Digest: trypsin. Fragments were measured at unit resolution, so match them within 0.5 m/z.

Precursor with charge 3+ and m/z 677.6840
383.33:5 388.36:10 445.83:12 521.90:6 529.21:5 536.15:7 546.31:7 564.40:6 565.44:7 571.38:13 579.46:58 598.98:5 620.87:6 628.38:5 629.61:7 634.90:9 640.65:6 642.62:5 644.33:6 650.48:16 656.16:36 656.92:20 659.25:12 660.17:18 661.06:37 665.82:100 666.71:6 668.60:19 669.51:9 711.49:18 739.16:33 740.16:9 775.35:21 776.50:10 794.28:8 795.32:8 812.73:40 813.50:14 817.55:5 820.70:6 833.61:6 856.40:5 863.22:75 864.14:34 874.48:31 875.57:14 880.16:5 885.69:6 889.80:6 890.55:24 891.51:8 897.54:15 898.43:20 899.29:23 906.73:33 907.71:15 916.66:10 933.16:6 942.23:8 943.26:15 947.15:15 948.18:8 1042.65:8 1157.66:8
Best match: QVAELGIYPAVDPLDSTSR (90%)
Precursor error: -0.9 ppm | Explained intensity: 31% | Neutral mass: 2030.030 Da
Ion assignments: [(388.36, "y7²⁺"), (445.83, "y8²⁺"), (565.44, "y5"), (571.38, "b11²⁺"), (579.46, "y11²⁺"), (661.06, "y12²⁺"), (668.60, "b13-H2O²⁺"), (711.49, "b7"), (775.35, "y7"), (776.50, "y7 isotope"), (856.40, "b8-H2O"), (874.48, "b8"), (875.57, "b8 isotope"), (885.69, "b17²⁺"), (890.55, "y8"), (891.51, "y8 isotope"), (943.26, "y18-H2O²⁺"), (1042.65, "b10"), (1157.66, "y11")]